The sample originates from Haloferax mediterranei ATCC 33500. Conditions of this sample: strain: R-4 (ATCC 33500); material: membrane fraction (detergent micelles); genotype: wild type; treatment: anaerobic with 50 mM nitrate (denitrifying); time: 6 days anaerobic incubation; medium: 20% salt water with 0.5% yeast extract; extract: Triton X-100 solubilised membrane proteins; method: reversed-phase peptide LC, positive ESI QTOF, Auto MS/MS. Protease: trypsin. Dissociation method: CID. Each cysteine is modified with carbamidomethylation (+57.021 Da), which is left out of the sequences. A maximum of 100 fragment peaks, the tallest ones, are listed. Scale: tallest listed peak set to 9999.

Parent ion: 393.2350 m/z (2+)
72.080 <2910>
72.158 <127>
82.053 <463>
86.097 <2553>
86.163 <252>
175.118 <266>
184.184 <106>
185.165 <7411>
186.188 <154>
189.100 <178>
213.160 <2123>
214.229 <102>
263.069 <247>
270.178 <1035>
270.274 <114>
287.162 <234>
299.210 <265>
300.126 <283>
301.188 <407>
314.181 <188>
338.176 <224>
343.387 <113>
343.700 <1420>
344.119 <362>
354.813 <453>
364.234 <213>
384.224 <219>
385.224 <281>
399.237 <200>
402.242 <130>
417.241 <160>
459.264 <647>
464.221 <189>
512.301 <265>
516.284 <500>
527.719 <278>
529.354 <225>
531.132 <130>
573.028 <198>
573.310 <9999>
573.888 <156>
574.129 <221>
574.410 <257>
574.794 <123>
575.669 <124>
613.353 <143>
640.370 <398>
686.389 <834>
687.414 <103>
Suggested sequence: VIGGGQVR (99%)
Mods: none
Molecular formula: C33H60N12O10
Theoretical neutral mass: 784.4555 Da
Share of listed intensity explained: 80%
Bonds covered: 6 of 7
Measured neutral mass: 784.455 Da
Interpreted peaks:
imm. V	72.080
imm. L/I	86.097
y1+	175.118
a2+	185.165
b2+	213.160
b3+	270.178
y6++	287.162
y7++	343.700
b5+	384.224
y3-NH3+	385.224
y3+	402.242
y4+	459.264
y5+	516.284
y6+	573.310
y7+	686.389